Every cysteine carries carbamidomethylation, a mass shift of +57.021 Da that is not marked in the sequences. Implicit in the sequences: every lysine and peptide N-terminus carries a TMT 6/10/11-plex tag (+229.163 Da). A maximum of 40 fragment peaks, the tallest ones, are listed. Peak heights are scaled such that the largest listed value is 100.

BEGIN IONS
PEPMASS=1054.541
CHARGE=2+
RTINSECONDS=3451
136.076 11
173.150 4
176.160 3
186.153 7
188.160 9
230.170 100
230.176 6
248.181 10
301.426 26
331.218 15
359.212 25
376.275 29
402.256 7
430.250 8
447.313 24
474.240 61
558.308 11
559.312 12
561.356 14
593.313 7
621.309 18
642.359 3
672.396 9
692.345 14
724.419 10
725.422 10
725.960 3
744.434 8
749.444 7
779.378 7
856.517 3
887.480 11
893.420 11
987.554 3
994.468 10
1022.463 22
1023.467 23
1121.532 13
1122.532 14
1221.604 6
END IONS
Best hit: EDFASNEVVYYNAK isolated at M+1
How sure: 90%
Modified residues: only the fixed ones
Chemical formula: C90[13C]8H145N19[15N]2O30
Theoretical neutral mass: 2106.0675 Da
Share of listed intensity explained: 76%
Backbone bonds with an ion: 13 of 13
From protein: Voltage-dependent calcium channel subunit alpha-2/delta-1 (Cacna2d1, O08532)
Neutral mass: 2107.067 Da (M+1 peak)
Stretches of unproven order: none
What each peak is:
imm. Y: 136.076
tag ion: 230.170
a(1): 331.218
b(1): 359.212
y(1): 376.275
y(2): 447.313
b(2): 474.240
y(3): 561.356
a(3): 593.313
b(3): 621.309
b(4): 692.345
y(4): 724.419
y(4) isotope: 725.422
b(5): 779.378
y(5): 887.480
b(6): 893.420
a(7): 994.468
b(7): 1022.463
b(7) isotope: 1023.467
b(8): 1121.532
b(8) isotope: 1122.532

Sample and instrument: Sample from Mus musculus. Experimental condition: run type: fraction series; material: hippocampus; time: 12 months of age; extract: RIPA-insoluble fraction (8 M urea, 2% SDS); tmt mix: wild type and N40K transgenic; fraction: 33. For digestion, trypsin was used. The instrument was Q Exactive HF, and the fragmentation method was HCD.